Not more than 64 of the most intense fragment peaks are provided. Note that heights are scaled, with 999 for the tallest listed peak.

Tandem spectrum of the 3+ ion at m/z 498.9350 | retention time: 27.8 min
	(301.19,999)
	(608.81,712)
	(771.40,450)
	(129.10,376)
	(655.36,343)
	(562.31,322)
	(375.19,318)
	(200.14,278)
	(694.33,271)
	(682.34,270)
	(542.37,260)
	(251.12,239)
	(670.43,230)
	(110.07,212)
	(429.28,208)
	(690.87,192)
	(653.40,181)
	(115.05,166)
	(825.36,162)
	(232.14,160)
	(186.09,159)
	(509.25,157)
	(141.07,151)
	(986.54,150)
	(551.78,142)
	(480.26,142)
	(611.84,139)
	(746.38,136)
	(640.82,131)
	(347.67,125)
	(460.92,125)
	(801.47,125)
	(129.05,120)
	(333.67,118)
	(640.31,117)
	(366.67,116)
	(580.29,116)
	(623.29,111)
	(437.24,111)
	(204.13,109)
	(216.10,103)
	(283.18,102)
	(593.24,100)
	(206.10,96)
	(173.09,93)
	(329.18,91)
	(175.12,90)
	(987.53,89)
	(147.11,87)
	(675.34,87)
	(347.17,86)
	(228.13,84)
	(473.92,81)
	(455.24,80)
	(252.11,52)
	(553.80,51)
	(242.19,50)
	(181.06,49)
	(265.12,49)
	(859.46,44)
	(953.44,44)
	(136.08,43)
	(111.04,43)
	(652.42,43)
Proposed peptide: GGASVHNAMQLKPGK - 0.99
PTMs: none; Formula: C63H107N21O19S; Mass error: +3.9 ppm; Source protein: ADP-ribosylhydrolase ARH1 (ADPRH, P54922); Location: 100-114; Measured neutral mass: 1493.783 Da; Order not fixed by the main ion series: none
Peaks accounted for: y1 147.11 | y2 204.13 | y3 301.19 | y4 429.28 | y5 542.37 | y6 670.43 | y7 801.47 | y9 986.54 | y10(2+) 562.31 | y11(2+) 611.84 | y12(2+) 655.36 | y12(3+) 437.24 | y13(2+) 690.87 | y13(3+) 460.92 | b2 115.05 | b3 186.09 | b6 509.25 | b7 623.29 | b8 694.33 | b8(2+) 347.67 | b9 825.36 | y1-H2O 129.10 | y3-H2O 283.18 | y6-NH3 653.40 | y10-NH3(2+) 553.80 | internal GAS 216.10 | internal LK 242.19 | internal HN 252.11 | imm(H) 110.07

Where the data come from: Organism: Homo sapiens. The experiment used HCD for fragmentation.